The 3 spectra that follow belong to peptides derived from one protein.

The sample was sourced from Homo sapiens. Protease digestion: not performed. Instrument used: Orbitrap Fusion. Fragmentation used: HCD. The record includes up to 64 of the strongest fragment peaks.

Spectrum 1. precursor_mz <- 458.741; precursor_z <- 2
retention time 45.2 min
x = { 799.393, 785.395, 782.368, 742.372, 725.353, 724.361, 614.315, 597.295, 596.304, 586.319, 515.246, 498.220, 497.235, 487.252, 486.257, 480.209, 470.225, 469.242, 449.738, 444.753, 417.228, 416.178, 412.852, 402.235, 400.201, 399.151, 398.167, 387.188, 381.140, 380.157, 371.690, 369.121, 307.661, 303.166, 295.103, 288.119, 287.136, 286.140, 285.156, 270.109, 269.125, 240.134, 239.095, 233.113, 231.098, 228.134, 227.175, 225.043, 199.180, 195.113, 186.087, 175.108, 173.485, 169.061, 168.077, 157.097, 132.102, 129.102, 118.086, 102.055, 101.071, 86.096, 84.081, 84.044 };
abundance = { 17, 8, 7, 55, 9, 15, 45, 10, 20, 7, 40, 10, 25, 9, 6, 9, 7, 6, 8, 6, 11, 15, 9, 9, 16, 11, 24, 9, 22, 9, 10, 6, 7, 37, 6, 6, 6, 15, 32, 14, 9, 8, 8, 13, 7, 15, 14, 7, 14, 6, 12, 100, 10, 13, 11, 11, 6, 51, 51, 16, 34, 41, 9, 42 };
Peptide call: QGTEVVQGV
Match confidence: 0.99
Alternative assignments: none found
Peak annotations: 118.086 [y1], 175.108 [y2], 303.166 [y3], 402.235 [y4], 186.087 [b2], 287.136 [b3], 416.178 [b4], 515.246 [b5], 614.315 [b6], 742.372 [b7], 799.393 [b8], 157.097 [y2-H2O], 285.156 [y3-H2O], 286.140 [y3-NH3], 168.077 [b2-H2O], 169.061 [b2-NH3], 269.125 [b3-H2O], 270.109 [b3-NH3], 398.167 [b4-H2O], 399.151 [b4-NH3], 497.235 [b5-H2O], 498.220 [b5-NH3], 596.304 [b6-H2O], 724.361 [b7-H2O], 725.353 [b7-NH3], 782.368 [b8-NH3], 101.071 [a1], 487.252 [a5], 586.319 [a6], 449.738 [precursor-H2O++], 228.134 [int(VQ)], 231.098 [int(TE)], 288.119 [int(GTE)], 387.188 [int(GTEV)], 84.044 [imm. E-H2O], 102.055 [imm. E]

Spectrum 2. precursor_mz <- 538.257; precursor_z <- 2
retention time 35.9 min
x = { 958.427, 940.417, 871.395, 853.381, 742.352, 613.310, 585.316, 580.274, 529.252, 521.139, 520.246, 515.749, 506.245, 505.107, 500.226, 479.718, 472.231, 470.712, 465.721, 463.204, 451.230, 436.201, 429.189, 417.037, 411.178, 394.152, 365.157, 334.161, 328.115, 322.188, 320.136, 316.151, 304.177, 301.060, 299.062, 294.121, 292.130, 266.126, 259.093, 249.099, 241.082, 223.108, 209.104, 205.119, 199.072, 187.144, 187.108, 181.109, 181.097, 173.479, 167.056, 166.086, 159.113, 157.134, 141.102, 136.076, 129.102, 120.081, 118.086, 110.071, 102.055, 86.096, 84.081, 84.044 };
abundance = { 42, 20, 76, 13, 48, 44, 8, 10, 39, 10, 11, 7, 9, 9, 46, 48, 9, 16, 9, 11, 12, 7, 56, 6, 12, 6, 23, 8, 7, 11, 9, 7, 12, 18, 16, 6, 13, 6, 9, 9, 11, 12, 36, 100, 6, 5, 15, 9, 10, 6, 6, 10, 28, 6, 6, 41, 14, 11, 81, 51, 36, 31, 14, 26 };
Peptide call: YQHAIEESV
Match confidence: 0.99
Alternative assignments: none found
Peak annotations: 118.086 [y1], 205.119 [y2], 334.161 [y3], 463.204 [y4], 292.130 [b2], 429.189 [b3], 500.226 [b4], 613.310 [b5], 742.352 [b6], 871.395 [b7], 436.201 [b7++], 958.427 [b8], 479.718 [b8++], 187.108 [y2-H2O], 316.151 [y3-H2O], 411.178 [b3-H2O], 853.381 [b7-H2O], 940.417 [b8-H2O], 470.712 [b8-H2O++], 472.231 [a4], 585.316 [a5], 529.252 [precursor-H2O++], 181.109 [int(HA-CO)], 209.104 [int(HA)], 241.082 [int(EE-H2O)], 259.093 [int(EE)], 266.126 [int(QH)], 322.188 [int(HAI)], 451.230 [int(HAIE)], 84.044 [imm. E-H2O], 86.096 [imm. L/I], 102.055 [imm. E], 110.071 [imm. H], 136.076 [imm. Y]

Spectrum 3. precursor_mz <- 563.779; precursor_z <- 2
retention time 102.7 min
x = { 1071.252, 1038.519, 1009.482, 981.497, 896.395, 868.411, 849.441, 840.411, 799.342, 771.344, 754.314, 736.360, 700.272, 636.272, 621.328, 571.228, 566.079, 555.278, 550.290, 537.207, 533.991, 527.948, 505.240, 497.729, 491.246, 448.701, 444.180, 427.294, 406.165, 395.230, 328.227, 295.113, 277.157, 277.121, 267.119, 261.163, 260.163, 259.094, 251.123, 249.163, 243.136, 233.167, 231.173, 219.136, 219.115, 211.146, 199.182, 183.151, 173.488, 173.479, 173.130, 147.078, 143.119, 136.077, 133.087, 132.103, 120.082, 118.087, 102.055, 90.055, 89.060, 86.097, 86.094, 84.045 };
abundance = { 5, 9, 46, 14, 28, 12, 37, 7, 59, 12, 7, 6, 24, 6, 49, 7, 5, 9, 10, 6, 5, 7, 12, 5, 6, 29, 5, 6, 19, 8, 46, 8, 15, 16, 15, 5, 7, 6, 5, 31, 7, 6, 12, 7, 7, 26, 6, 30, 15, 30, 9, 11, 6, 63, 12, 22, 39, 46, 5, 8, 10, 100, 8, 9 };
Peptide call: YMFEEVPIV
Match confidence: 0.99
Alternative assignments: none found
Peak annotations: 118.087 [y1], 231.173 [y2], 328.227 [y3], 427.294 [y4], 295.113 [b2], 571.228 [b4], 700.272 [b5], 799.342 [b6], 896.395 [b7], 1009.482 [b8], 267.119 [a2], 771.344 [a6], 183.151 [int(PI-CO)], 211.146 [int(PI)], 259.094 [int(EE)], 277.121 [int(FE)], 406.165 [int(FEE)], 537.207 [int(MFEE)], 84.045 [imm. E-H2O], 86.097 [imm. L/I], 102.055 [imm. E], 120.082 [imm. F], 136.077 [imm. Y]

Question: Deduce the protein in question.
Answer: Eukaryotic translation initiation factor 3 subunit H (EIF3H, O15372).

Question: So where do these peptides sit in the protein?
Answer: QGTEVVQGV (58-66), YQHAIEESV (140-148), YMFEEVPIV (196-204).

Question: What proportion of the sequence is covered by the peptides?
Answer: 27 of its 352 residues (8%).